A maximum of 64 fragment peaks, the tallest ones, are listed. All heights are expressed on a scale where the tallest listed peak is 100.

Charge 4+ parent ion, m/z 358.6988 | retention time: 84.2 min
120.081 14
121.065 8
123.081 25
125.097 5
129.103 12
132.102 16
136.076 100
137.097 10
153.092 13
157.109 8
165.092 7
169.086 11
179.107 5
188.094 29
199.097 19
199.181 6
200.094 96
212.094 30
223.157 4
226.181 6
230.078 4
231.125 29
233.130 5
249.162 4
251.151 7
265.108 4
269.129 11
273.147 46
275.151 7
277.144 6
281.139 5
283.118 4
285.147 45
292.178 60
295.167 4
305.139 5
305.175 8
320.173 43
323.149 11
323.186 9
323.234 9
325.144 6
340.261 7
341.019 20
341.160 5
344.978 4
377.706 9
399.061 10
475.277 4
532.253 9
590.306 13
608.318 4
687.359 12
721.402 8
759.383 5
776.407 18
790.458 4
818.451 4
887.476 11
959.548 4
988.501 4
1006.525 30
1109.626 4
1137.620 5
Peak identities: 132.10 [y(1)] | 136.08 [imm. Y] | 292.18 [a(2)] | 295.17 [y(2)] | 320.17 [b(2)] | 532.25 [b(4)] | 759.38 [b(6)] | 887.48 [b(7)] | 1006.53 [b(8)-18] | 1109.63 [a(9)] | 1137.62 [b(9)]
Proposed peptide: RYPDNLKHLYL
Certainty: 99%
Monoisotopic mass: 1430.7670 Da; Intensity explained: 30%; Bond coverage: 6 of 10; Residues whose order the peaks leave open: R1-Y2, P3-D4, N5-L6, H8-L9

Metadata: Origin (species): Homo sapiens. The sample: material: lung tumor tissue; clinical group: non-small cell lung carcinoma; extract: MHC class I immunoprecipitation (W6/32), eluted peptides. The peptides went into the measurement without being digested by a protease. The spectra were recorded on orbitrap.